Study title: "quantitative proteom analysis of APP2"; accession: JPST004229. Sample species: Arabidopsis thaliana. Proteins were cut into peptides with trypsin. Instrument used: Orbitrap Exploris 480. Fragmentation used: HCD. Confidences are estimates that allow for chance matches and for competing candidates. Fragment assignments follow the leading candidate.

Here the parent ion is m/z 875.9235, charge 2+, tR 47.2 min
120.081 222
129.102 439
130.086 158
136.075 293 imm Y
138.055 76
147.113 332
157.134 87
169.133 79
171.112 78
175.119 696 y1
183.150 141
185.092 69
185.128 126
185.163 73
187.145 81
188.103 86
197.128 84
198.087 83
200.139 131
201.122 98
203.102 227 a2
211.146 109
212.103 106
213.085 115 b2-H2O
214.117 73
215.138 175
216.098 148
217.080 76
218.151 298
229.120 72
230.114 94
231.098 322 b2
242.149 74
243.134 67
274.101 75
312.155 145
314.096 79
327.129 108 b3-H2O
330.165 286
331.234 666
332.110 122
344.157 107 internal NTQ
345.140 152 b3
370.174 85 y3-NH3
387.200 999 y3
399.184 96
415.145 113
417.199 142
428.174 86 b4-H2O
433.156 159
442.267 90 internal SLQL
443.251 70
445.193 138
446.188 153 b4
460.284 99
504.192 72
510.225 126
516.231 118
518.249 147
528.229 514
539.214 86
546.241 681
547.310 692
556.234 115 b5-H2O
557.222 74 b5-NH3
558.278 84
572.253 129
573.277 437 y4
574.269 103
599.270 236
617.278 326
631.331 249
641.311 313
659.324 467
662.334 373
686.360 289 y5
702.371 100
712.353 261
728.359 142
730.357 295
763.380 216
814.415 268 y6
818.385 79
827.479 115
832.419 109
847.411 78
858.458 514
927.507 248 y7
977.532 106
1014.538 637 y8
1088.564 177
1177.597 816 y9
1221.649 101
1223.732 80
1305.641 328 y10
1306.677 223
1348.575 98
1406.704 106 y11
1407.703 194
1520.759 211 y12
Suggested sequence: TENTQYSLQLWPDR
Match confidence: high, 99%
Molecular formula: C77H115N21O26 | Error: +0.1 ppm | Matched intensity: 34% | Measured neutral mass: 1749.832 Da | Residues whose order the peaks leave open: T1-E2, P12-D13